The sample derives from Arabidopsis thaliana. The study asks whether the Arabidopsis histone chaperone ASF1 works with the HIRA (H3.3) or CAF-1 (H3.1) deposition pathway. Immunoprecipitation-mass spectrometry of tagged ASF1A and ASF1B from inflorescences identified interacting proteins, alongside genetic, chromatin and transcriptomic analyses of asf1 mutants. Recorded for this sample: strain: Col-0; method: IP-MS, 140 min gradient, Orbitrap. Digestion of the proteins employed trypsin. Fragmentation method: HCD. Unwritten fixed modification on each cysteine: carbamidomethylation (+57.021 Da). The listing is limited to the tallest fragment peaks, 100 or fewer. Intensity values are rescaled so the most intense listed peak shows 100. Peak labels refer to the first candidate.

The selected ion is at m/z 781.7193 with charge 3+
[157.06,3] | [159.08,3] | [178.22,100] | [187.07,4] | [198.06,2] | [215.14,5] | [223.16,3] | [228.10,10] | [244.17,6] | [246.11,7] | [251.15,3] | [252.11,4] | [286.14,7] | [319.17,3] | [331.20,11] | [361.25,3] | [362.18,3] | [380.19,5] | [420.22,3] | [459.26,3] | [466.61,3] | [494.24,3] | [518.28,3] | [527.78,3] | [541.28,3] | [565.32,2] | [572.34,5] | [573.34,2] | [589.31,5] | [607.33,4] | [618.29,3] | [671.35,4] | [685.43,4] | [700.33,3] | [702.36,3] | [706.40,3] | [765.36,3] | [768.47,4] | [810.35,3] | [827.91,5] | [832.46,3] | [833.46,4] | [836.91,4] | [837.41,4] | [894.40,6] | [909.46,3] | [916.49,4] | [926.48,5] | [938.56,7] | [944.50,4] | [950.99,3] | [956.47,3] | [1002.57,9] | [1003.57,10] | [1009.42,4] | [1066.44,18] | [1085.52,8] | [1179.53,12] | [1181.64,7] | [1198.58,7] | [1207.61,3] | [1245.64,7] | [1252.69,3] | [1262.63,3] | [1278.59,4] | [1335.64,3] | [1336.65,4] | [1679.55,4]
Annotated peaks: 361.25 [y3 +TLK], 671.35 [y5 +YM(ox)], 1262.63 [y10], 700.33 [y11^2 +H], 380.19 [b3 +ELH], 494.24 [b4 +N], 607.33 [b5 +L], 706.40 [b6 +V], 944.50 [b8 +TH], 541.28 [b9^2 +H], 836.91 [b14^2], 362.18 [b3-18], 589.31 [b5-18], 926.48 [b8-18], 827.91 [b14-18^2], 215.14 [a2], 837.41 [b14^2 iso1]
Top hit: ELHNLVTHHIESFDYM(ox)TLK (confidence 90%)
Chemical formula: C105H159N27O32S; Calculated monoisotopic mass: 2342.1365 Da; Precursor error: -0.2 ppm; Matched intensity: 16%; Bonds covered: 8 of 18; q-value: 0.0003; Order not fixed by the main ion series: E1-H3, T7-H8, I10-D14, Y15-M16, T17-K19